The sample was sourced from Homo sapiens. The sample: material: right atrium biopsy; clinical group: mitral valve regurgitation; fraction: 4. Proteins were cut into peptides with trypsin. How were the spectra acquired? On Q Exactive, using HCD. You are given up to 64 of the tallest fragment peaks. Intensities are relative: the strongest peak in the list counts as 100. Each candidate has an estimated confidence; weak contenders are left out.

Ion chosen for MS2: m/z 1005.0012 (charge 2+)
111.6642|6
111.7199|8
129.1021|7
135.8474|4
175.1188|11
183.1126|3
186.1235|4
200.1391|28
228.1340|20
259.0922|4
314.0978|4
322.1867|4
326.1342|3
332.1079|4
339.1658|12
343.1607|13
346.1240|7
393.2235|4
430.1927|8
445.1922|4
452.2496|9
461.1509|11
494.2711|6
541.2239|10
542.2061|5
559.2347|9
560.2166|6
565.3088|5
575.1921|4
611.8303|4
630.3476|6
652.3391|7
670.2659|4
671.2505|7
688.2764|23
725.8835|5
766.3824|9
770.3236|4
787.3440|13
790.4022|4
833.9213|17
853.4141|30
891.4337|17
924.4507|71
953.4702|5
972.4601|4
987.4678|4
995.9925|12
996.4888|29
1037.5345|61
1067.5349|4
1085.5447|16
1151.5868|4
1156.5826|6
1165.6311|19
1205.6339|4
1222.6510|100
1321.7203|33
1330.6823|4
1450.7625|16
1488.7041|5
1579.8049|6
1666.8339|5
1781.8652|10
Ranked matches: {"NIDSEEVGKIASNSATAFR": "almost certain"}
Calculated mass: 2007.9861 Da
Share of listed intensity explained: 89%
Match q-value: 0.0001
From protein: Collagen alpha-3(VI) chain (COL6A3, P12111)
Position in protein: 1780-1798
Peaks accounted for: 1222.6510 -> y(12); 924.4507 -> y(9); 1037.5345 -> y(10); 1321.7203 -> y(13); 853.4141 -> y(8); 996.4888 -> parent-17^2; 200.1391 -> a(2); 688.2764 -> b(6); 228.1340 -> b(2); 1165.6311 -> y(11); 833.9213 -> y(16)^2; 891.4337 -> y(17)^2; 1450.7625 -> y(14); 1085.5447 -> b(10); 343.1607 -> b(3); 787.3440 -> b(7); 995.9925 -> parent-18^2; 175.1188 -> y(1); 461.1509 -> internal-DSEE; 1781.8652 -> y(17); 541.2239 -> b(5)-18; 559.2347 -> b(5); 766.3824 -> y(7); 430.1927 -> b(4); 652.3391 -> y(6); 671.2505 -> b(6)-17; 346.1240 -> internal-SEE; 494.2711 -> y(4); 1156.5826 -> b(11); 1579.8049 -> y(15); 1666.8339 -> y(16); 725.8835 -> y(14)^2; 542.2061 -> b(5)-17; 565.3088 -> y(5); 393.2235 -> y(3); 445.1922 -> internal-IDSE; 1067.5349 -> b(10)-18; 790.4022 -> y(15)^2; 1205.6339 -> y(12)-17; 611.8303 -> y(12)^2; 314.0978 -> internal-DSE-18; 259.0922 -> internal-EE; 322.1867 -> y(2); 972.4601 -> b(9); 670.2659 -> b(6)-18; 332.1079 -> internal-DSE; 770.3236 -> b(7)-17; 186.1235 -> internal-GK; 326.1342 -> b(3)-17